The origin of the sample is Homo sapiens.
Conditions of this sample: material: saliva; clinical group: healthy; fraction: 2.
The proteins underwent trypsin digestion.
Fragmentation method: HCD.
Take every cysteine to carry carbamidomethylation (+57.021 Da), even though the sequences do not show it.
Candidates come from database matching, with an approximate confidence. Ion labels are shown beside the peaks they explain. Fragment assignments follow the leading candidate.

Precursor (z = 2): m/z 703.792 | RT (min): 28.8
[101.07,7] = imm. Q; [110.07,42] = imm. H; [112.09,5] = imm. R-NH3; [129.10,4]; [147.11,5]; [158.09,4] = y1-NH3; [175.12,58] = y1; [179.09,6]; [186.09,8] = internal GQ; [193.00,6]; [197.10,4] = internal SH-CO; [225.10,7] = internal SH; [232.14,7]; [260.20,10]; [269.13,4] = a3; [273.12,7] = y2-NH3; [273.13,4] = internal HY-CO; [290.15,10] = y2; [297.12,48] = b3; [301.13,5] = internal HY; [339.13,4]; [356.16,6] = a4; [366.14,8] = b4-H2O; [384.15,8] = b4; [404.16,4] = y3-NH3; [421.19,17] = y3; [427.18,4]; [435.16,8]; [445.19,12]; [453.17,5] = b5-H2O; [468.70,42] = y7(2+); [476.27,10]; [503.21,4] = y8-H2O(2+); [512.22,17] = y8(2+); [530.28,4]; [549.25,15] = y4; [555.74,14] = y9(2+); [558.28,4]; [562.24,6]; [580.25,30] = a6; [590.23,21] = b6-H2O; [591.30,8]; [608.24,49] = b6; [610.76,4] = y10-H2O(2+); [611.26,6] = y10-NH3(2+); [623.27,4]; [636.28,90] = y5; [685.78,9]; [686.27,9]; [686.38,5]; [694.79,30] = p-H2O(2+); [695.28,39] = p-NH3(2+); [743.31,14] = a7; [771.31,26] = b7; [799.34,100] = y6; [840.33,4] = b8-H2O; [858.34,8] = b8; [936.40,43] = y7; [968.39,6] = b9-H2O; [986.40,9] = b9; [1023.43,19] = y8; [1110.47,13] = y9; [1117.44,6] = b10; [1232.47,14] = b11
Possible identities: {"(pyro)-QGQSSHYSQMDR": "99%"}
Modifications: cyclisation to pyroglutamate on the N-terminus
Calculated mass: 1405.5681 Da
Share of listed intensity explained: 88%
Backbone bonds with an ion: 9 of 11
Protein match: Repetin (RPTN, Q6XPR3)
Order not shown by the fragments: Q1-Q3